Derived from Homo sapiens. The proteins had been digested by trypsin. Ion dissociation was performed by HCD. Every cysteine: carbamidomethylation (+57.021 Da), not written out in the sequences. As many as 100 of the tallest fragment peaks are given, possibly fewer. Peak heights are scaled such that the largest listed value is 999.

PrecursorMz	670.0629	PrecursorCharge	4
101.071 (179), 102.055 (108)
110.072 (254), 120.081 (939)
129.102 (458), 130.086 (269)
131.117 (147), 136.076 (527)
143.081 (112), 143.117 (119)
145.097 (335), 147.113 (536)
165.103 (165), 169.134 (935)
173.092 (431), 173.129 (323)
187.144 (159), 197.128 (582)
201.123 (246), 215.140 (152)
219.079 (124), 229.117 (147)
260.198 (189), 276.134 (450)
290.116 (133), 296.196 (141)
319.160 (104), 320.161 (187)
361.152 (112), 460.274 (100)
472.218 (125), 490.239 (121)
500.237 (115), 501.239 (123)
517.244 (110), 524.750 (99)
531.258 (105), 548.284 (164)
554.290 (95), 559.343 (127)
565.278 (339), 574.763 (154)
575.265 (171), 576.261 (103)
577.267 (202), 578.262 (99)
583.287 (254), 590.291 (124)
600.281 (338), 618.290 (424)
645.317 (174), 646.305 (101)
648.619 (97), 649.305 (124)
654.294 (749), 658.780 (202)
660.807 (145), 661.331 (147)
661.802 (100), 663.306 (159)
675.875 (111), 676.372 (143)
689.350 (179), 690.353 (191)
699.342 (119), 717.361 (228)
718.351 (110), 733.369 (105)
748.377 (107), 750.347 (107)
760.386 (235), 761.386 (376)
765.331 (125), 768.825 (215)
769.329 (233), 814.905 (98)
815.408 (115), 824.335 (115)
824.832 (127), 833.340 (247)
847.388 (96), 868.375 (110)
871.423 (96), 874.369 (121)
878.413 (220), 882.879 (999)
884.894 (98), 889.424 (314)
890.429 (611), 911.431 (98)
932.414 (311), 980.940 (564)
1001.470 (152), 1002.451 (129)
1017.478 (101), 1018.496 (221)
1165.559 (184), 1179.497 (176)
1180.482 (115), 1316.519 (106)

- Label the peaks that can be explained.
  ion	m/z
y1 +K	147.113
y2 +L	260.198
y4 +QC	548.284
y5 +D	663.306
y6 +S	750.347
y7 +Q	878.413
y10 +GED	1179.497
y11++ +H	658.780
y13++ +GY	768.825
y14++ +E	833.340
y15++ +V	882.879
y16++ +V	932.414
y17++ +P	980.940
y17+++	654.294
b2 +SI	201.123
b5 +M(ox)AA	490.239
b7 +AG	618.290
b8 +V	717.361
y1-H2O	129.102
y1-NH3	130.086
y4-NH3	531.258
y14-H2O++	824.335
y14-NH3++	824.832
y15-NH3++	874.369
b5-H2O	472.218
b7-CH4SO	554.290
b7-H2O	600.281
b8-H2O	699.342
a2	173.129
a3	320.161
internal-M(ox)AA	290.116
internal-VPV	296.196
internal-M(ox)AAA	361.152
imm Q	101.071
imm E	102.055
imm H	110.072
imm Y	136.076
y13++ isotope	769.329

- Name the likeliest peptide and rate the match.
  SIM(ox)AAAGVPVVEGYHGEDQSDQCLK, probability 99%

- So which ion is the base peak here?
  For m/z 882.879, the assignment is y15++: the last 15 residues (VEGYHGEDQSDQCLK), charge 2+.

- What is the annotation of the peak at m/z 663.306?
  Peak at m/z 663.306, assigned y5: the last 5 residues (DQCLK), charge 1+.

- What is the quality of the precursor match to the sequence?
  Theoretical m/z 670.0613; mass error +2.4 ppm.

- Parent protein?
  Methylcrotonoyl-CoA carboxylase subunit alpha, mitochondrial (MCCC1, Q96RQ3), residues 168 to 192.